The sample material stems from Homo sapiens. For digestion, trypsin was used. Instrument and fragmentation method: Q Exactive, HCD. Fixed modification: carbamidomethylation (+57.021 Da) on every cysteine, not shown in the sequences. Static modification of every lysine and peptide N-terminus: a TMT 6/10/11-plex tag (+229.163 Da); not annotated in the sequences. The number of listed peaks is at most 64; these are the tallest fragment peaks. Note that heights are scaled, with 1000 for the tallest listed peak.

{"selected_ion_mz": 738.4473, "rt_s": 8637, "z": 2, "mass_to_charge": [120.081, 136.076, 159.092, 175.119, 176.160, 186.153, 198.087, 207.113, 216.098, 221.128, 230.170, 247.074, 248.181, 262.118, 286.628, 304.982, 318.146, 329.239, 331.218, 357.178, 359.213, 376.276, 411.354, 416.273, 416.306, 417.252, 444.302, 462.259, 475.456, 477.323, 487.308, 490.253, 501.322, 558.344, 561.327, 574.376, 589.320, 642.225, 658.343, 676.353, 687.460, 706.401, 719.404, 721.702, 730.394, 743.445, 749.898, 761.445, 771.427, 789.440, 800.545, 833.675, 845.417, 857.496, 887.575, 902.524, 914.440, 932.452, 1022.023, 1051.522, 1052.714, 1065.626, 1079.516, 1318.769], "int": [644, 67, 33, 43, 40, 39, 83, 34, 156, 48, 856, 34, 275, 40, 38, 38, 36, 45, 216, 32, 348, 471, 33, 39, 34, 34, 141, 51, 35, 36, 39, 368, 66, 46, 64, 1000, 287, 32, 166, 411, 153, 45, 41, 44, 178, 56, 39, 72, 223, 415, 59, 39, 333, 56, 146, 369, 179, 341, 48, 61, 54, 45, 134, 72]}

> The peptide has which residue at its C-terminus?
Lysine (K)

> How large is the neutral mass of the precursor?
The expression (m/z − 1.00728) × 2 evaluates to 1474.880 Da.

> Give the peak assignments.
y1 +K (376.276); y2 +T (477.323); y3 +P (574.376); y4 +L (687.460); y5 +L (800.545); y6 +S (887.575); b1 +E (359.213); b2 +M (490.253); b3 +V (589.320); b4 +S (676.353); b5 +L (789.440); b6 +L (902.524); b4-H2O (658.343); b5-H2O (771.427); a1 (331.218); a2 (462.259); a3 (561.327); a5 (761.445); internal-MVS (318.146); tag ion (230.170)

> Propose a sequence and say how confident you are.
EMVSLLPTK (firm, 99%)